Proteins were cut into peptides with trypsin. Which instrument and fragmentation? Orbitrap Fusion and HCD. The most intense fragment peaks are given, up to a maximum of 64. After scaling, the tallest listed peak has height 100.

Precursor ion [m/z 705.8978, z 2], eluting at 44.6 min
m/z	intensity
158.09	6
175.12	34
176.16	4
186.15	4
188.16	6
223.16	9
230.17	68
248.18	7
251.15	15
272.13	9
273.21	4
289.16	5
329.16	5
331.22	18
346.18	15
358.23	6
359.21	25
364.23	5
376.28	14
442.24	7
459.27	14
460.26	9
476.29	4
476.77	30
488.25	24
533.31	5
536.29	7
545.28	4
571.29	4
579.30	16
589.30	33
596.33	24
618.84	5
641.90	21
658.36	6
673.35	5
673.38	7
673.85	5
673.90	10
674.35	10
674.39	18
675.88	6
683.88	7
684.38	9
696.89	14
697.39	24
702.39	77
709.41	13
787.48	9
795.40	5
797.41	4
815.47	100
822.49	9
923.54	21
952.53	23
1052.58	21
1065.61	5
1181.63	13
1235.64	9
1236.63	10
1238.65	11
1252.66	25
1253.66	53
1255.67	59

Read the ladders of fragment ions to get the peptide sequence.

The neutral mass of the precursor (m/z 705.8978, 2+) is 1409.781 Da.

y ions read from the C-terminal end; the starting point is water plus a proton (19.018):
y1 175.12: +156.10 = R
y2 289.16: +114.04 = N
y3 346.18: +57.02 = G
y4 459.27: +113.09 = L/I
y5 596.33: +137.06 = H
y6 709.41: +113.08 = L/I
y7 822.49: +113.08 = L/I
y8 923.54: +101.05 = T
y9 1052.58: +129.04 = E
From the end of the y ladder to the whole peptide (MH+): 358.21 = E with the terminal +229.16

From a start of one proton (1.007), the b ions read from the N-terminal end:
b1 359.21: +358.20 = E with the terminal +229.16
b2 488.25: +129.04 = E
b3 589.30: +101.05 = T
b4 702.39: +113.09 = L/I
b5 815.47: +113.08 = L/I
b6 952.53: +137.06 = H
b7 1065.61: +113.08 = L/I
MH+ less water exceeds the last b ion by 327.17, corresponding to a gap, not read here

[TMT6plex]-EETLIHIGNR, calculated mass 1409.783 Da, is the peptide that was matched. The steps do not tell L from I, so the letters chosen there are not shown by the ladders.

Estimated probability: 99%
Assigned peaks: y1 = 175.12, y2 = 289.16, y3 = 346.18, y4 = 459.27, y5 = 596.33, y6 = 709.41, y7 = 822.49, y8 = 923.54, y9 = 1052.58, b1 = 359.21, b2 = 488.25, b3 = 589.30, b4 = 702.39, b5 = 815.47, b6 = 952.53, b6^2+ = 476.77, b7 = 1065.61, b7^2+ = 533.31, b9^2+ = 618.84, y1-NH3 = 158.09, y2-NH3 = 272.13, y3-NH3 = 329.16, y4-NH3 = 442.24, y5-NH3 = 579.30, b3-H2O = 571.29, b4-H2O = 684.38, a1 = 331.22, a2 = 460.26, a4 = 674.39, a5 = 787.48, precursor-H2O^2+ = 696.89, precursor-NH3^2+ = 697.39, int IH-CO = 223.16, int IH = 251.15, int LIH = 364.23, cleaved tag = 230.17